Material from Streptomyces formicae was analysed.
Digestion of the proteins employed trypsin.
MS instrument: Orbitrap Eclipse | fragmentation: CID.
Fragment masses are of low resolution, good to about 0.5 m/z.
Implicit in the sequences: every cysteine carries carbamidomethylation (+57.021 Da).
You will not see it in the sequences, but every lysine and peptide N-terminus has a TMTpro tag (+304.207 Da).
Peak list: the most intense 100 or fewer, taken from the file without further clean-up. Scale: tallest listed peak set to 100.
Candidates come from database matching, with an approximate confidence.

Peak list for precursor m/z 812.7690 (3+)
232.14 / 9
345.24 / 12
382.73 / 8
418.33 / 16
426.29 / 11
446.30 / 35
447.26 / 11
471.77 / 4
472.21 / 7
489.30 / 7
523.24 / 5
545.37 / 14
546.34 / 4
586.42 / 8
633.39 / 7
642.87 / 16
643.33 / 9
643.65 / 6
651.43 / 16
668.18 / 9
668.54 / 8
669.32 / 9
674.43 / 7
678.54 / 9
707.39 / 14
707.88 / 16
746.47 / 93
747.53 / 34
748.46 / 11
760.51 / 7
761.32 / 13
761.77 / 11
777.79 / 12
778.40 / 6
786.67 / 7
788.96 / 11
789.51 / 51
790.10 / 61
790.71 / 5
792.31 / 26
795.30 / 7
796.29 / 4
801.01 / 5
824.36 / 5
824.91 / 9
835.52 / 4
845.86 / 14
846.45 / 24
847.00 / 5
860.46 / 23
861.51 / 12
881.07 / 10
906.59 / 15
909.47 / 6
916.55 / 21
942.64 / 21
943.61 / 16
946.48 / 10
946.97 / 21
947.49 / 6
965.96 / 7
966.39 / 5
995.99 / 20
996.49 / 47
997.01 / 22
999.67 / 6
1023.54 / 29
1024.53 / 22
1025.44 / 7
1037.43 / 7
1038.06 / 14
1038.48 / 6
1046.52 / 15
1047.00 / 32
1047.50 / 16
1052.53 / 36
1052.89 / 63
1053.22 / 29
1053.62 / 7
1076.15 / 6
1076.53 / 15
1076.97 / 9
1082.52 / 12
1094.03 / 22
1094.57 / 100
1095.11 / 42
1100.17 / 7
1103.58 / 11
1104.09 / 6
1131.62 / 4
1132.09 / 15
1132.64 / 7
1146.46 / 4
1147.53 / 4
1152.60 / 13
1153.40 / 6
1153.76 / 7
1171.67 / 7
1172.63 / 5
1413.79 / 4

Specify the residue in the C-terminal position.
Arginine [R].

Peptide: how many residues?
21 amino acid residues.

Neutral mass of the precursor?
It comes to 2435.285 Da, via (m/z − 1.00728) × 3.

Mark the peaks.
y2 +GR 232.14 | y3 +L 345.24 | y4 +T 446.30 | y5 +V 545.37 | y6 +E 674.43 | y7 +D 789.51 | y8 +A 860.46 | y9 +Y 1023.54 | y10 +E 1152.60 | y16²⁺ 845.86 | b1 +L 418.33 | b2 +A 489.30 | b5 +SGL 746.47 | b7 +PV 942.64 | b8 +G 999.67 | b10 +GD 1171.67 | b10²⁺ 586.42 | b11²⁺ +L 642.87 | b12 +E 1413.79 | b12²⁺ 707.88 | b16²⁺ 946.97 | b17²⁺ +V 996.49 | b18²⁺ +T 1047.00 | b19²⁺ +L 1103.58 | b20²⁺ +G 1132.09 | y4 13C 447.26 | y5 13C 546.34 | b5 13C 747.53 | y8 13C 861.51 | b7 13C 943.61 | y9 13C 1024.53 | b10 13C 1172.63

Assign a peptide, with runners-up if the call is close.
LASGLPVGGDLEYADEVTLGR
Confidence in the match: 99%

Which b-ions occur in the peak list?
b1, b2, b5, b7, b8, b10, b11, b12, b16, b17, b18, b19 and b20.